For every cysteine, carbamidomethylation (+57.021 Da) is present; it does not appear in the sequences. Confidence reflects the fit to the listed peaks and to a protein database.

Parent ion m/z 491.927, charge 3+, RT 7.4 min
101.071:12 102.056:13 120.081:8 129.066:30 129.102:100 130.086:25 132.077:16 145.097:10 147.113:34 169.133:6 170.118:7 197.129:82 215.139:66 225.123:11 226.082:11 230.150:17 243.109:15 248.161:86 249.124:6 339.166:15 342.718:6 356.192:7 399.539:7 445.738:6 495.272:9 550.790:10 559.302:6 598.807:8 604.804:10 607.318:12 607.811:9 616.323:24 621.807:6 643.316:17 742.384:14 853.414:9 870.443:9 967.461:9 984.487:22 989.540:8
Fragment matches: y1+ +K 147.113, y2+ +T 248.161, y7++ 445.738, y8+ +V 989.540, y8++ 495.272, y9++ +Q 559.302, y10++ +N 616.323, y1-H2O+ 129.102, y1-NH3+ 130.086, y2-H2O+ 230.150, y9-NH3++ 550.790, y10-H2O++ 607.318, y10-NH3++ 607.811, b2-H2O+ 225.123, b3-H2O+ 339.166, b10-H2O++ 604.804, a1+ 102.056, a2+ 215.139, int(NQ) 243.109, int(INQ) 356.192, imm(Q) 101.071
Peptide: EINQVNRKEDTK
Match probability: 99%
Modifications: none | Calculated mass: 1472.7583 Da | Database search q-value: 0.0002 | Species: Mus musculus | Order taken from the database: E1-I2, N6-D10

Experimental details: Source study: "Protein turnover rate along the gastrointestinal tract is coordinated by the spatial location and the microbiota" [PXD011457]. This sample is of Mus musculus origin. Conditions of this sample: fraction: SAX fraction pH 11. Digested with trypsin. Tandem mass spectra were obtained by HCD.